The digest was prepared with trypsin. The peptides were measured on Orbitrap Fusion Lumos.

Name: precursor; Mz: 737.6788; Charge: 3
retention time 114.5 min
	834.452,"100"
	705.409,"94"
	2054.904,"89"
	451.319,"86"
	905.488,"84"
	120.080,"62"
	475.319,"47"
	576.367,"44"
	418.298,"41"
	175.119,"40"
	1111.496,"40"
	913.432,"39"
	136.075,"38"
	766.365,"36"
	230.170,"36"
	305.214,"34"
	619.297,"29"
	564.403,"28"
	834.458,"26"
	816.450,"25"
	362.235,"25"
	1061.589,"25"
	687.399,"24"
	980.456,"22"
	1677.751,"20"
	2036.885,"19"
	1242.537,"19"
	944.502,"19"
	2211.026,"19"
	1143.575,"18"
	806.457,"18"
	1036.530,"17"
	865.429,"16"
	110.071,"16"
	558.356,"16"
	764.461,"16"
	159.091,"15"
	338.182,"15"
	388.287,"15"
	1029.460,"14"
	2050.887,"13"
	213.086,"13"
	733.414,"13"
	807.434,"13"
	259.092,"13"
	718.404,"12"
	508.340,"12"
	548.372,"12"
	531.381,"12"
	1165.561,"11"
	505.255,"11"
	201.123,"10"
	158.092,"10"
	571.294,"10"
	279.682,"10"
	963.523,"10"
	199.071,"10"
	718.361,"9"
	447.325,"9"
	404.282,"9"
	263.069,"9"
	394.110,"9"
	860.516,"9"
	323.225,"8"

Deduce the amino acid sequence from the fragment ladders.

Taking the precursor at m/z 737.6788 with its charge of 3+, we get a neutral mass of 2210.015 Da.

y series, reading in from the C-terminus, initial value water plus a proton (19.018):
y1 175.119: +156.101 = R
y? 505.255: +330.136 = unidentified residues
y? 619.297: +114.042 = N
y? 766.365: +147.068 = F
y? 913.432: +147.067 = F
Delta mass, final y ion to intact peptide (MH+): 1297.59 = unidentified residues

b fragments, read from the N-terminus, starting with one proton (1.007):
b1 362.235: +361.228 = G with the terminal +304.21
b2 475.319: +113.084 = L/I
b3 576.367: +101.048 = T
b4 705.409: +129.042 = E
b5 834.452: +129.043 = E
b6 905.488: +71.036 = A
b7 1036.530: +131.042 = M

From b 1036.530, y 913.432 and the neutral mass: 262.07 = a mass that would fit D + M(+15.99), or M + M

Reading, N- to C-terminus: (+304.21)-GLTEEAM<gap 262.07>FFN<gap 330.136>R (unresolved stretches are given as masses). L is written for L/I.

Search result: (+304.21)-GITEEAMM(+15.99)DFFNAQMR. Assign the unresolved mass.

Gap 262.07 -> M(+15.99)D (262.062)
Gap 330.136 -> AQM (330.136)
Its calculated mass is 2210.013 Da, and the precursor gives 2210.015.

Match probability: 0.95
Fragment assignments:
120.08	F immonium
158.09	y1-NH3
175.12	y1
259.09	int(EE)
263.07	int(M(+15.99)D)
305.21	whole tag
362.24	b1
394.11	int(MM(+15.99)D)
447.33	a2
475.32	b2
505.26	y4
548.37	a3
558.36	b3-H2O
576.37	b3
619.30	y5
687.40	b4-H2O
705.41	b4
766.37	y6
806.46	a5
834.45	b5
905.49	b6
913.43	y7
1036.53	b7
1111.50	y9-CH4SO
1165.56	b8-H2O
1242.54	y10-CH4SO
2211.03	precursor